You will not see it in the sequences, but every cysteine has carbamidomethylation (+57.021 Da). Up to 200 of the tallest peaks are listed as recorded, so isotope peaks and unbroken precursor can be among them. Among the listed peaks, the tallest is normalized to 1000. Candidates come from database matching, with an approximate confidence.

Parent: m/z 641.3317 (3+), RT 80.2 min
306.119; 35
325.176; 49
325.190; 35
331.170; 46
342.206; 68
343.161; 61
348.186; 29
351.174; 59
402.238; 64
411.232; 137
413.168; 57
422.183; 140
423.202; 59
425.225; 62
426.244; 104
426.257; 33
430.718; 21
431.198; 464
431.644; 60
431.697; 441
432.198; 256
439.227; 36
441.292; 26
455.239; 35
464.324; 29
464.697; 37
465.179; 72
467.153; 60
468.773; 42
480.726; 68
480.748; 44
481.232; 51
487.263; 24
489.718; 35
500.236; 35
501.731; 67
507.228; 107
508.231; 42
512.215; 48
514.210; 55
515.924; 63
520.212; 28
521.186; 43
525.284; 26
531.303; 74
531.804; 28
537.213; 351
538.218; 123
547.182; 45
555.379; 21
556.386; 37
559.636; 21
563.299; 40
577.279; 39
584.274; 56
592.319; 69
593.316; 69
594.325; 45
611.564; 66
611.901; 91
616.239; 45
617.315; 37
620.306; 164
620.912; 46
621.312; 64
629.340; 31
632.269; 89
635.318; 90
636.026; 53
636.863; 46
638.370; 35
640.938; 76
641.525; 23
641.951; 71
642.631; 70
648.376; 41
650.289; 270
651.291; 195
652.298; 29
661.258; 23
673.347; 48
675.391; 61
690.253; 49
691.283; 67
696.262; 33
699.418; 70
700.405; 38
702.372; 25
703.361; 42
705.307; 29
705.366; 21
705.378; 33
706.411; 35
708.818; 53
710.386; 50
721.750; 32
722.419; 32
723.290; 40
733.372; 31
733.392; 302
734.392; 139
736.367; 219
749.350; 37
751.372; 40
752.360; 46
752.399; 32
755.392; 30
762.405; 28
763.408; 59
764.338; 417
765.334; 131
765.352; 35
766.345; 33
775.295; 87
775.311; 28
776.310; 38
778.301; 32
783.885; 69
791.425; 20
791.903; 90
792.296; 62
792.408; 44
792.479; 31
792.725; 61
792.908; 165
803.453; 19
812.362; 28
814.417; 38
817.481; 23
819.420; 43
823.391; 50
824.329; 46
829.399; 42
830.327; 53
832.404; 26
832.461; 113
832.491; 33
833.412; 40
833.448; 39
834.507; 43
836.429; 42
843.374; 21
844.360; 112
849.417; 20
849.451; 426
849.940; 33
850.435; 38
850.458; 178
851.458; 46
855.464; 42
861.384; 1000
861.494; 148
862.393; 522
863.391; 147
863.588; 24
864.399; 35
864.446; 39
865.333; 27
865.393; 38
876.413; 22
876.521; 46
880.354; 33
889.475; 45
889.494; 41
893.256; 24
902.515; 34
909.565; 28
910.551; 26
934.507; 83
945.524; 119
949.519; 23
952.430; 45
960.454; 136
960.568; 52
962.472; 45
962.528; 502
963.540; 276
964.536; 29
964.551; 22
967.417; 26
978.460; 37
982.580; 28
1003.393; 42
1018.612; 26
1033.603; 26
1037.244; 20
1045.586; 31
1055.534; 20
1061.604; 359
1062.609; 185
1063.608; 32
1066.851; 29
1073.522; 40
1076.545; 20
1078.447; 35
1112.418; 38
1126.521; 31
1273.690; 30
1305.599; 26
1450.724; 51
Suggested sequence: TKPFFDLLVPNIDSCR
Est. probability: 0.99
Modifications: only the fixed ones
Monoisotopic mass: 1920.9768 Da
Precursor mass error: -1.8 ppm
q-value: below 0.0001
Precursor neutral mass: 1920.973 Da
Ion assignments:
343.161	int. NID
422.183	y(3)
425.225	b(7)++
431.198	y(7)++
431.697	y(7)++ M+1
432.198	y(7)++ M+2
480.726	y(8)++
481.232	y(8)++ M+1
531.303	b(9)++
531.804	b(9)++ M+1
537.213	y(4)
538.218	y(4) M+1
620.306	int. PFFDL
621.312	int. PFFDL M+1
632.269	y(5)-H2O
635.318	precursor-H2O+++
636.863	b(11)++
650.289	y(5)
651.291	y(5) M+1
652.298	y(5) M+2
733.392	int. PFFDLL
734.392	int. PFFDLL M+1
736.367	b(6)
764.338	y(6)
843.374	y(7)-H2O
844.360	y(7)-NH3
849.451	b(7)
850.458	b(7) M+1
851.458	b(7) M+2
861.384	y(7)
862.393	y(7) M+1
863.391	y(7) M+2
864.399	y(7) M+3
945.524	b(8)-NH3
960.454	y(8)
962.528	b(8)
963.540	b(8) M+1
964.536	b(8) M+2
964.551	b(8) M+2
1033.603	a(9)
1055.534	y(9)-H2O
1061.604	b(9)
1062.609	b(9) M+1
1063.608	b(9) M+2
1073.522	y(9)

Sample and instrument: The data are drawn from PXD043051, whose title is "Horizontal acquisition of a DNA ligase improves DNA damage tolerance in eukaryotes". The material is from Adineta vaga. Sample conditions: material: whole animal soluble protein extract. Cleavage enzyme: trypsin. The instrument in this experiment was timsTOF Pro.